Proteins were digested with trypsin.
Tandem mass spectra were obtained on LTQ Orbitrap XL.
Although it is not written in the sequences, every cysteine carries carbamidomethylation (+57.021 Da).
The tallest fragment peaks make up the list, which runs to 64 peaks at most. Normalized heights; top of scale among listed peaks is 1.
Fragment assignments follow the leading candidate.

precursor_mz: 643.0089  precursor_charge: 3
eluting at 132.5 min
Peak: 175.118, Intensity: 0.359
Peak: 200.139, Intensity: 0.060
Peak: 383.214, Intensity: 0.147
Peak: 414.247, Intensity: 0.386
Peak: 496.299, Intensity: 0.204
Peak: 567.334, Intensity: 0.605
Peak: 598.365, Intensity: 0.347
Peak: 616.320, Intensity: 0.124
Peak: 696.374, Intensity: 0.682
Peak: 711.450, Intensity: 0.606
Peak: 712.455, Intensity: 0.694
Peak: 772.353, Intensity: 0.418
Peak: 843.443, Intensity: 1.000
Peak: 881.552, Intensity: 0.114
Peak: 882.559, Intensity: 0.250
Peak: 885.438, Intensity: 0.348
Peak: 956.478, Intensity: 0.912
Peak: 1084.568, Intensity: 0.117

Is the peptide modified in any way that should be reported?
No, there is none to report.

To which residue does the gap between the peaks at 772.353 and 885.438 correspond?
Gap: 113.085 | Match: leucine or isoleucine (L/I) | Residue mass: 113.084

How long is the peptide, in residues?
Residues: 17.

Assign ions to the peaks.
175.118	y1
200.139	internal AK
383.214	y3
496.299	y4
567.334	y5
616.320	b11(2+)
696.374	y6
772.353	b7
843.443	y7
885.438	b8
956.478	b9
1084.568	b10

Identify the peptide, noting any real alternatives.
1. SNVDRAEIAKFEALAHR | 99%
Probable co-eluting peptide: EGNTGILALPAAR/2 at m/z 641.86, with y4 414.247, y6 598.365, y7 711.450, y9 881.552